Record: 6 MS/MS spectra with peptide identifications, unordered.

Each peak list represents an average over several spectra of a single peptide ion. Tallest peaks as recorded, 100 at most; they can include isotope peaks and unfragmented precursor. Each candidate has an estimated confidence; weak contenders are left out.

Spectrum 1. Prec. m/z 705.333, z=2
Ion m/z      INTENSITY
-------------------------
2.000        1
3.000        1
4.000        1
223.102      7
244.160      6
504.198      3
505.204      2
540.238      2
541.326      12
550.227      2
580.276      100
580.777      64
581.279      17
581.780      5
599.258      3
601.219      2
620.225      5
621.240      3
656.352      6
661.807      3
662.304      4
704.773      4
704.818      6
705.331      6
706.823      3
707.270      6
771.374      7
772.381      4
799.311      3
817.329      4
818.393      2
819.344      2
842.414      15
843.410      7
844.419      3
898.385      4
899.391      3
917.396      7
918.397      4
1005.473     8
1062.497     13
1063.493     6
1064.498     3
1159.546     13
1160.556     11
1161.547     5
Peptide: SYPGYADDPTVPK, 99%
Marked peaks: 580.276: y11++ | 580.777: y11++ iso1 | 581.279: y11++ iso2 | 842.414: y8 | 1159.546: y11 | 1062.497: y10 | 541.326: y5 | 1160.556: y11 iso1 | 1005.473: y9 | 843.410: y8 iso1 | 771.374: y7 | 223.102: a2 | 705.331: precursor++ | 656.352: y6 | 1063.493: y10 iso1 | 244.160: y2 | 581.780: y11++ iso3 | 1161.547: y11 iso2 | 662.304: y12++ iso1 | 772.381: y7 iso1 | 504.198: internal-PGYAD | 661.807: y12++ | 1064.498: y10 iso2 | 844.419: y8 iso2 | 505.204: internal-PGYAD iso1 | 550.227: b5-H2O

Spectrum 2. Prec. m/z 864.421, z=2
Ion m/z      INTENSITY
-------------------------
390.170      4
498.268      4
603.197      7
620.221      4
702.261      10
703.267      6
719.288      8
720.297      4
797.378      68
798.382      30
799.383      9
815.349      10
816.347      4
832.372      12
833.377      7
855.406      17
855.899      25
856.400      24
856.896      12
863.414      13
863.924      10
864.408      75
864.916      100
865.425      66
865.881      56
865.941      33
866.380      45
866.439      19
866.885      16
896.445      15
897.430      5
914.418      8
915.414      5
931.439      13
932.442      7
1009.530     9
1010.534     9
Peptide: QNFDDVLVPSDHVSR, 90%
Marked peaks: 864.916: precursor++ iso1 | 864.408: precursor++ | 797.378: y7 | 865.425: precursor++ iso2 | 865.941: precursor++ iso3 | 798.382: y7 iso1 | 855.899: precursor-NH3++ | 856.400: precursor-NH3++ iso1 | 855.406: precursor-H2O++ | 896.445: y8 | 931.439: b8 | 856.896: precursor-NH3++ iso2 | 832.372: b7 | 702.261: b6-NH3 | 815.349: b7-NH3 | 1009.530: y9 | 1010.534: y9 iso1 | 799.383: y7 iso2 | 719.288: b6 | 914.418: b8-NH3 | 833.377: b7 iso1 | 932.442: b8 iso1 | 603.197: b5-NH3 | 703.267: b6-NH3 iso1 | 915.414: b8-NH3 iso1 | 816.347: b7-NH3 iso1 | 620.221: b5 | 720.297: b6 iso1 | 498.268: y4 | 390.170: b3

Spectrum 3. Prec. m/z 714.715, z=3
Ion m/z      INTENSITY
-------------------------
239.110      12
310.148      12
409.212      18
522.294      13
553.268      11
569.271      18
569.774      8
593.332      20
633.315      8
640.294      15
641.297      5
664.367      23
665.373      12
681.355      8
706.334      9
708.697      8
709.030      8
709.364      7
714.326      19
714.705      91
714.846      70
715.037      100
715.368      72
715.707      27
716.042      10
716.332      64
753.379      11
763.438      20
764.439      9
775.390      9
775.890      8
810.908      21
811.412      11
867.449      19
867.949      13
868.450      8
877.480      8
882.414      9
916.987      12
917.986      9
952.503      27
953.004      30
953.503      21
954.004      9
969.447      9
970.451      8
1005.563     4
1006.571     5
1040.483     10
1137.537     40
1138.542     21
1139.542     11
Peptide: THAVLAAVNKPASELSSYQR, 99%
Marked peaks: 715.037: precursor+++ iso1 | 714.705: precursor+++ | 715.368: precursor+++ iso2 | 1137.537: y10 | 953.004: y18++ iso1 | 715.707: precursor+++ iso3 | 952.503: y18++ | 664.367: b7 | 1138.542: y10 iso1 | 953.503: y18++ iso2 | 810.908: y15++ | 593.332: b6 | 763.438: b8 | 867.449: y16++ | 409.212: b4 | 569.271: y10++ | 640.294: y5 | 867.949: y16++ iso1 | 522.294: b5 | 310.148: b3 | 916.987: y17++ | 665.373: b7 iso1 | 239.110: b2 | 1139.542: y10 iso2 | 811.412: y15++ iso1 | 753.379: y6 | 553.268: y4 | 1040.483: y9 | 764.439: b8 iso1 | 969.447: y8 | 775.390: y14++ | 954.004: y18++ iso3 | 882.414: y7 | 569.774: y10++ iso1 | 970.451: y8 iso1 | 709.030: precursor-H2O+++ iso1 | 877.480: b9 | 708.697: precursor-H2O+++ | 775.890: y14++ iso1 | 868.450: y16++ iso2 | 633.315: y11++ | 709.364: precursor-H2O+++ iso2 | 641.297: y5 iso1 | 1006.571: b10 iso1 | 1005.563: b10

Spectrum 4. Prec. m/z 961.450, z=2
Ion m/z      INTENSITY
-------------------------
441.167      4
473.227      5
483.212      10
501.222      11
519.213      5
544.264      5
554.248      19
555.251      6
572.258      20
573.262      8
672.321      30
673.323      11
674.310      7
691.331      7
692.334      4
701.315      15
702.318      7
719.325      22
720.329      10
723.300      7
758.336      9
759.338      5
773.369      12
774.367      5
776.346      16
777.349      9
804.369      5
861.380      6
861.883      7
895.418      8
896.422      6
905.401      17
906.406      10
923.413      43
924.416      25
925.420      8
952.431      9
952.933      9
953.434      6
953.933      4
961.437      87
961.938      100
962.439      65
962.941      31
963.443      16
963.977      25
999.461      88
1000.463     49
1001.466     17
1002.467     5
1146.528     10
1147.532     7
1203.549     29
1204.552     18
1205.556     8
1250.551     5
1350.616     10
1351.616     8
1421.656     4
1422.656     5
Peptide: SIDGGAAFGFPETPEEAAR, 90%
Protein: Phospholipase D alpha 1 (PLD1, Q43270)
Location: 471-489
Taxon: Zea mays
Marked peaks: 961.938: precursor++ iso1 | 999.461: y9 | 961.437: precursor++ | 962.439: precursor++ iso2 | 1000.463: y9 iso1 | 923.413: b10 | 962.941: precursor++ iso3 | 672.321: y6 | 1203.549: y11 | 924.416: b10 iso1 | 719.325: b8 | 572.258: b7 | 554.248: b7-H2O | 1204.552: y11 iso1 | 1001.466: y9 iso2 | 905.401: b10-H2O | 776.346: b9 | 701.315: b8-H2O | 773.369: y7 | 673.323: y6 iso1 | 501.222: b6 | 483.212: b6-H2O | 1146.528: y10 | 720.329: b8 iso1 | 1350.616: y12 | 906.406: b10-H2O iso1 | 952.431: precursor-H2O++ | 952.933: precursor-H2O++ iso1 | 758.336: b9-H2O | 777.349: b9 iso1 | 895.418: a10 | 1351.616: y12 iso1 | 925.420: b10 iso2 | 1205.556: y11 iso2 | 573.262: b7 iso1 | 1147.532: y10 iso1 | 702.318: b8-H2O iso1 | 691.331: a8 | 861.883: y17++ iso1 | 953.434: precursor-H2O++ iso2 | 861.380: y17++ | 555.251: b7-H2O iso1 | 896.422: a10 iso1 | 1002.467: y9 iso3 | 774.367: y7 iso1 | 544.264: a7 | 759.338: b9-H2O iso1 | 1422.656: y13 iso1 | 473.227: a6 | 1250.551: b13 | 953.933: precursor-H2O++ iso3 | 1421.656: y13 | 692.334: a8 iso1

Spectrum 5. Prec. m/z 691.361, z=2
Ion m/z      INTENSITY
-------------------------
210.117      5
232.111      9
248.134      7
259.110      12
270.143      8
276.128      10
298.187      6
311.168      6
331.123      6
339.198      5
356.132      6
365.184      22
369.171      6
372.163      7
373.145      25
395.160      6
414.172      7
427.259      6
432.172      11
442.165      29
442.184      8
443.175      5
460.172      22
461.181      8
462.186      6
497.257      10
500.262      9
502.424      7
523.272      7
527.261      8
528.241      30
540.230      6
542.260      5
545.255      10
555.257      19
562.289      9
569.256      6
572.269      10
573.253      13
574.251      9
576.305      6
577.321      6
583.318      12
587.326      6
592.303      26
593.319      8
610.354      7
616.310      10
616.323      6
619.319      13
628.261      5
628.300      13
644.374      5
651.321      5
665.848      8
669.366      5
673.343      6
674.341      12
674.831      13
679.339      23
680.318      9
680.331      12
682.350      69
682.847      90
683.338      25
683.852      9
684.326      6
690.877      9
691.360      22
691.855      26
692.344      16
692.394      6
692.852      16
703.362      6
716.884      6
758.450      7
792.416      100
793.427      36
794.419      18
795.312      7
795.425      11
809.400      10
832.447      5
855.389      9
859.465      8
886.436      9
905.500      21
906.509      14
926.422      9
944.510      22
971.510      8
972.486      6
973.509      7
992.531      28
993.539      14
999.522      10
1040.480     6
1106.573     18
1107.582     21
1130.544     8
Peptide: QFNSILSNIMSK, 99%
Marked peaks: 792.416: y7 | 682.847: precursor-H2O++ iso1 | 682.350: precursor-H2O++ | 793.427: y7 iso1 | 992.531: y9 | 592.303: y5 | 691.855: precursor++ iso1 | 373.145: b3-NH3 | 683.338: precursor-H2O++ iso2 | 679.339: y6 | 460.172: b4-NH3 | 691.360: precursor++ | 365.184: y3 | 1107.582: y10 iso1 | 905.500: y8 | 794.419: y7 iso2 | 1106.573: y10 | 906.509: y8 iso1 | 993.539: y9 iso1 | 573.253: b5-NH3 | 680.331: y6 iso1 | 795.425: y7 iso3 | 572.269: b5-H2O | 999.522: b9-H2O | 276.128: b2 | 574.251: b5-NH3 iso1 | 886.436: b8-H2O | 461.181: b4-NH3 iso1 | 1130.544: b10-H2O | 248.134: a2 | 372.163: b3-H2O | 703.362: b6

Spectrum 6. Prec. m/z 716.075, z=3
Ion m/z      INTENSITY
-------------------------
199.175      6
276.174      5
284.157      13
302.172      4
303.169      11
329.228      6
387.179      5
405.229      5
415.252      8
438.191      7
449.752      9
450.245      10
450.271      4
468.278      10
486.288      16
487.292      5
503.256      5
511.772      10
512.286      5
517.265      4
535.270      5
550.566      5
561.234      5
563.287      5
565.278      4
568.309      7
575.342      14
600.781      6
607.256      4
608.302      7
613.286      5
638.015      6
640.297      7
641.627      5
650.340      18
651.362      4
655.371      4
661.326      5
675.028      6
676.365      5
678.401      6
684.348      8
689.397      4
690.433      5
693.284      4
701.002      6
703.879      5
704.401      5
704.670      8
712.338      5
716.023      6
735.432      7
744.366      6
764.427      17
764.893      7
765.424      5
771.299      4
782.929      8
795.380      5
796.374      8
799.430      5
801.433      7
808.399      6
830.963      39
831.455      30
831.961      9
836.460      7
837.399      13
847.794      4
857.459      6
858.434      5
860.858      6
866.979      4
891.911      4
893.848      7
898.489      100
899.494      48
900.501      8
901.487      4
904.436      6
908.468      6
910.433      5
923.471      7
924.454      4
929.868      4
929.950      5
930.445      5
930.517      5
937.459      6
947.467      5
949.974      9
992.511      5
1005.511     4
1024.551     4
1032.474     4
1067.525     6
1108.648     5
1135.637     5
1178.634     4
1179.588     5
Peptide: STLLAPPNEVLIPPELLSSR, 99%
Marked peaks: 898.489: y8 | 899.494: y8 iso1 | 830.963: y15++ | 831.455: y15++ iso1 | 650.340: internal-PPNEVL | 486.288: b5 | 575.342: y5 | 284.157: b3-H2O | 468.278: b5-H2O | 449.752: y8++ | 831.961: y15++ iso2 | 900.501: y8 iso2 | 415.252: b4 | 923.471: b9 | 801.433: y7 | 438.191: internal-PPNE | 857.459: y16-H2O++ | 704.401: y6 | 487.292: b5 iso1 | 1135.637: b11 | 1005.511: b10-NH3 | 302.172: b3

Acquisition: Biological source: Zea mays. MS2 fragmentation method: CID.